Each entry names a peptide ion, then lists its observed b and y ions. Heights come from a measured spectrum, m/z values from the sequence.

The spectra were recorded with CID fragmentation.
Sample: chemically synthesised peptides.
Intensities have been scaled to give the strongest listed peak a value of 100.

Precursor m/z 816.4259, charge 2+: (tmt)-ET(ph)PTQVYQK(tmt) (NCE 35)
359.2128   3 <b1>
376.2757   3 <y1>
504.3343   2 <y2>
540.2268   14 <b2>
667.3976   6 <y3>
738.3273   2 <b4>
766.4661   13 <y4>
866.3858   1 <b5>
894.5247   3 <y5>
965.4542   2 <b6>
1092.6251   100 <y7>
1128.5176   1 <b7>
1256.5762   2 <b8>

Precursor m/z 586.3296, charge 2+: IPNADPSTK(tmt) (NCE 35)
211.1441   2 <b2>
325.1870   3 <b3>
331.2077   3 <y4²⁺>
376.2757   9 <y1>
388.7212   1 <y5²⁺>
396.2242   5 <b4>
477.3234   4 <y2>
481.2612   2 <y7²⁺>
511.2511   54 <b5>
529.7876   34 <y8²⁺>
564.3555   13 <y3>
661.4082   100 <y4>
695.3359   1 <b7>
776.4351   17 <y5>
847.4723   6 <y6>
961.5152   7 <y7>

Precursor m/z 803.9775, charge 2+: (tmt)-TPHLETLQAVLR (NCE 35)
288.2030   3 <y2>
331.2179   35 <b1>
387.2714   1 <y3>
428.2707   1 <b2>
454.7556   6 <b6²⁺>
458.3085   4 <y4>
511.2976   4 <b7²⁺>
521.8164   1 <y9²⁺>
565.3296   12 <b3>
575.3269   19 <b8²⁺>
586.3671   6 <y5>
590.3458   10 <y10²⁺>
610.8455   31 <b9²⁺>
638.8723   22 <y11²⁺>
660.3797   6 <b10²⁺>
678.4136   9 <b4>
699.4512   8 <y6>
716.9217   4 <b11²⁺>
807.4562   2 <b5>
908.5039   3 <b6>
929.5414   28 <y8>
1021.5880   4 <b7>
1042.6255   28 <y9>
1149.6465   4 <b8>
1179.6844   9 <y10>
1220.6836   3 <b9>
1276.7372   100 <y11>
1319.7521   4 <b10>
1432.8362   7 <b11>

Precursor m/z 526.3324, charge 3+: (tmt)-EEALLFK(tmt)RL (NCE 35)
359.2128   14 <b1>
545.3709   71 <y7²⁺>
559.2925   57 <b3>
609.8922   29 <y8²⁺>
645.4609   86 <y3>
672.3766   100 <b4>
785.4606   43 <b5>

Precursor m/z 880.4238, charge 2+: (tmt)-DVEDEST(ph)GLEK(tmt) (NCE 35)
345.1971   16 <b1>
376.2757   34 <y1>
444.2656   7 <b2>
472.2386   1 <y6²⁺>
505.3183   19 <y2>
536.7599   2 <y7²⁺>
573.3082   15 <b3>
594.2734   1 <y8²⁺>
618.4024   26 <y3>
658.7947   4 <y9²⁺>
675.4238   100 <y4>
688.3351   77 <b4>
708.3289   3 <y10²⁺>
817.3777   44 <b5>
856.4379   5 <y5>
904.4097   6 <b6>
943.4699   6 <y6>
1072.5125   9 <y7>
1085.4237   1 <b7>
1142.4452   1 <b8>
1187.5394   7 <y8>
1255.5293   9 <b9>
1316.5820   1 <y9>
1384.5719   15 <b10>
1415.6504   9 <y10>

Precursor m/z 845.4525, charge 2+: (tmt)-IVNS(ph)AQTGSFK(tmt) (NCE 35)
343.2543   45 <b1>
376.2757   70 <y1>
384.7263   2 <y5²⁺>
442.3227   41 <b2>
448.7556   1 <y6²⁺>
484.2741   1 <y7²⁺>
523.3442   34 <y2>
556.3656   43 <b3>
567.7733   9 <y8²⁺>
610.3762   24 <y3>
624.7948   8 <y9²⁺>
667.3976   47 <y4>
674.3290   10 <y10²⁺>
723.3640   3 <b4>
768.4453   84 <y5>
794.4011   14 <b5>
896.5039   36 <y6>
922.4597   30 <b6>
967.5410   100 <y7>
1023.5073   2 <b7>
1080.5288   4 <b8>
1134.5394   16 <y8>
1167.5608   6 <b9>
1248.5823   21 <y9>
1314.6293   17 <b10>
1347.6508   22 <y10>

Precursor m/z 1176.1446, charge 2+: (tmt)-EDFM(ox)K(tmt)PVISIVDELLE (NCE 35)
359.2128   1 <b1>
474.2397   14 <b2>
621.3082   5 <b3>
717.3665   9 <y6>
761.4230   10 <b9²⁺>
768.3436   7 <b4>
792.4765   4 <y12²⁺>
817.9650   20 <b10²⁺>
830.4506   4 <y7>
865.9942   3 <y13²⁺>
867.4993   23 <b11²⁺>
917.4826   4 <y8>
925.0127   86 <b12²⁺>
939.5284   2 <y14²⁺>
989.5340   97 <b13²⁺>
997.0419   4 <y15²⁺>
1030.5667   3 <y9>
1046.0760   100 <b14²⁺>
1102.6180   62 <b15²⁺>
1125.6014   13 <b5>
1129.6351   4 <y10>
1226.6879   1 <y11>
1321.7227   5 <b7>
1434.8066   11 <b8>
1521.8387   1 <b9>
1583.9458   2 <y12>
1634.9227   2 <b10>
1730.9812   1 <y13>
1733.9912   3 <b11>
1849.0182   1 <b12>
1878.0496   5 <y14>

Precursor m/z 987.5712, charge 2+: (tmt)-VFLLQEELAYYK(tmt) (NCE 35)
329.2386   7 <b1>
376.2757   20 <y1>
476.3070   17 <b2>
539.3391   11 <y2>
572.8080   1 <y7²⁺>
589.3911   19 <b3>
636.8373   10 <y8²⁺>
693.3793   4 <y9²⁺>
702.4024   33 <y3>
749.9214   2 <y10²⁺>
773.4395   44 <y4>
823.4556   6 <y11²⁺>
830.5338   41 <b5>
886.5236   35 <y5>
959.5764   48 <b6>
1015.5662   10 <y6>
1088.6189   100 <b7>
1144.6088   16 <y7>
1201.7030   25 <b8>
1272.7401   26 <b9>
1385.7513   16 <y9>
1435.8035   6 <b10>
1498.8354   5 <y10>
1598.8668   10 <b11>
1645.9039   9 <y11>

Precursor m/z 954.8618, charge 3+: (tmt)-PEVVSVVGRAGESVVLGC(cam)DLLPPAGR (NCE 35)
400.2303   2 <y4>
456.2656   13 <b2>
497.2831   34 <y5>
555.3340   8 <b3>
576.8505   7 <b9²⁺>
610.3671   7 <y6>
612.3691   2 <b10²⁺>
640.8798   2 <b11²⁺>
654.4024   9 <b4>
683.8792   1 <y13²⁺>
705.4011   22 <b12²⁺>
723.4512   51 <y7>
727.3952   2 <y14²⁺>
741.4344   4 <b5>
748.9172   8 <b13²⁺>
791.9165   2 <y15²⁺>
798.4514   13 <b14²⁺>
820.4272   4 <y16²⁺>
838.4781   6 <y8>
840.5028   7 <b6>
847.9855   27 <b15²⁺>
855.9458   3 <y17²⁺>
904.5276   33 <b16²⁺>
933.0383   65 <b17²⁺>
933.9963   28 <y18²⁺>
939.5712   13 <b7>
962.5071   3 <y19²⁺>
996.5927   2 <b8>
998.5088   6 <y9>
1012.0413   6 <y20²⁺>
1013.0536   5 <b18²⁺>
1055.5303   21 <y10>
1061.5756   8 <y21²⁺>
1070.5671   98 <b19²⁺>
1105.0916   20 <y22²⁺>
1127.1091   33 <b20²⁺>
1152.6938   2 <b9>
1154.6257   20 <y23²⁺>
1168.6143   11 <y11>
1183.6512   100 <b21²⁺>
1204.1599   28 <y24²⁺>
1223.7310   3 <b10>
1232.1776   3 <b22²⁺>
1267.6827   10 <y12>
1268.6813   11 <y25²⁺>
1280.7524   2 <b11>
1316.2225   5 <b24²⁺>
1344.7333   14 <b25²⁺>
1366.7511   4 <y13>
1409.7950   2 <b12>
1453.7832   14 <y14>
1595.8954   2 <b14>
1639.8472   1 <y16>
1694.9639   3 <b15>
1710.8843   4 <y17>

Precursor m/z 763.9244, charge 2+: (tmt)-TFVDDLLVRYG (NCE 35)
239.1026   1 <y2>
331.2179   8 <b1>
395.2037   5 <y3>
478.2863   8 <b2>
494.2722   4 <y4>
577.3547   11 <b3>
598.8192   1 <y10²⁺>
607.3562   5 <y5>
644.8768   45 <b9²⁺>
692.3817   64 <b4>
720.4403   100 <y6>
726.4084   11 <b10²⁺>
807.4086   90 <b5>
835.4672   64 <y7>
920.4927   18 <b6>
950.4942   9 <y8>
1033.5768   18 <b7>
1049.5626   7 <y9>
1132.6451   9 <b8>
1196.6310   17 <y10>

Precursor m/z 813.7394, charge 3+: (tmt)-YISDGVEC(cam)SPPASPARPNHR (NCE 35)
312.1779   3 <y2>
340.1910   2 <y5²⁺>
393.2336   17 <b1>
424.2359   4 <y7²⁺>
426.2208   1 <y3>
467.7519   3 <y8²⁺>
503.2705   5 <y9²⁺>
506.3176   18 <b2>
523.2736   19 <y4>
551.7969   3 <y10²⁺>
593.3496   9 <b3>
600.3232   27 <y11²⁺>
643.8392   10 <y12²⁺>
679.3747   5 <y5>
708.3766   91 <b4>
723.8546   49 <y13²⁺>
750.4118   9 <y6>
765.3980   30 <b5>
788.3759   30 <y14²⁺>
837.9101   7 <y15²⁺>
847.4645   8 <y7>
864.4664   24 <b6>
866.4208   100 <y16²⁺>
923.9343   13 <y17²⁺>
934.4966   7 <y8>
958.9724   19 <b16²⁺>
967.4503   28 <y18²⁺>
993.5090   27 <b7>
1005.5337   4 <y9>
1007.4987   4 <b17²⁺>
1023.9923   19 <y19²⁺>
1064.5201   16 <b18²⁺>
1102.5864   5 <y10>
1133.0497   88 <b19²⁺>
1153.5397   8 <b8>
1199.6392   3 <y11>
1240.5718   18 <b9>
1337.6245   1 <b10>
1575.7445   1 <y14>
1592.7463   2 <b13>

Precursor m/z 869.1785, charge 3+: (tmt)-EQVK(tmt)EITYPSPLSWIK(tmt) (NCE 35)
359.2128   5 <b1>
376.2757   29 <y1>
472.3025   9 <b4²⁺>
486.8076   3 <y6²⁺>
487.2714   11 <b2>
489.3598   20 <y2>
530.3236   2 <y7²⁺>
536.8238   47 <b5²⁺>
578.8500   17 <y8²⁺>
586.3398   5 <b3>
593.3658   40 <b6²⁺>
643.8896   77 <b7²⁺>
660.3817   11 <y9²⁺>
675.4391   21 <y3>
710.9055   4 <y10²⁺>
725.4213   100 <b8²⁺>
762.4711   35 <y4>
767.4476   4 <y11²⁺>
773.9477   17 <b9²⁺>
817.4637   32 <b10²⁺>
831.9689   55 <y12²⁺>
875.5552   3 <y5>
922.5321   18 <b12²⁺>
943.5977   5 <b4>
966.0482   13 <b13²⁺>
972.6080   40 <y6>
1010.5978   9 <y13²⁺>
1059.0878   2 <b14²⁺>
1059.6400   19 <y7>
1060.1320   9 <y14²⁺>
1072.6403   8 <b5>
1115.6299   16 <b15²⁺>
1124.1613   10 <y15²⁺>
1156.6927   82 <y8>
1185.7244   8 <b6>
1286.7720   9 <b7>
1319.7561   11 <y9>
1420.8037   11 <y10>
1449.8353   12 <b8>
1533.8878   2 <y11>
1633.9202   3 <b10>

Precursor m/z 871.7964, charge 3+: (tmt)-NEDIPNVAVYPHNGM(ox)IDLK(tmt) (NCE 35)
344.2131   2 <b1>
376.2757   9 <y1>
432.7567   1 <y5²⁺>
461.2675   1 <y6²⁺>
473.2557   3 <b2>
489.3598   14 <y2>
586.8184   12 <y8²⁺>
588.2827   17 <b3>
604.3867   7 <y3>
635.3448   25 <y9²⁺>
701.3668   22 <b4>
716.8765   5 <y10²⁺>
717.4708   9 <y4>
766.4106   5 <y11²⁺>
789.9093   6 <b12²⁺>
798.4195   3 <b5>
801.9292   2 <y12²⁺>
846.9308   10 <b13²⁺>
851.4634   100 <y13²⁺>
912.4624   9 <b6>
921.5276   6 <y6>
948.9592   4 <b15²⁺>
957.0112   2 <y15²⁺>
1005.5013   2 <b16²⁺>
1011.5308   6 <b7>
1013.5533   9 <y16²⁺>
1035.5706   5 <y7>
1063.0148   11 <b17²⁺>
1071.0668   1 <y17²⁺>
1082.5680   7 <b8>
1119.5568   3 <b18²⁺>
1135.5880   2 <y18²⁺>
1172.6295   6 <y8>
1181.6364   14 <b9>
1269.6823   12 <y9>
1344.6997   15 <b10>
1432.7456   2 <y10>

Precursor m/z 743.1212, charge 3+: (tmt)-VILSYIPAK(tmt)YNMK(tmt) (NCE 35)
329.2386   18 <b1>
376.2757   10 <y1>
442.3227   17 <b2>
507.3162   5 <y2>
555.4067   14 <b3>
571.3438   7 <y5²⁺>
606.8624   3 <y6²⁺>
621.3591   10 <y3>
642.4388   13 <b4>
655.3887   100 <y7²⁺>
711.9308   18 <y8²⁺>
722.4706   22 <b9²⁺>
784.4225   13 <y4>
793.4625   14 <y9²⁺>
804.0023   8 <b10²⁺>
805.5021   22 <b5>
836.9785   35 <y10²⁺>
861.0237   9 <b11²⁺>
893.5205   35 <y11²⁺>
918.5862   27 <b6>
926.5440   8 <b12²⁺>
950.0626   48 <y12²⁺>
1086.6760   1 <b8>
1141.6804   2 <y5>
1212.7175   2 <y6>
1309.7703   22 <y7>
1422.8544   2 <y8>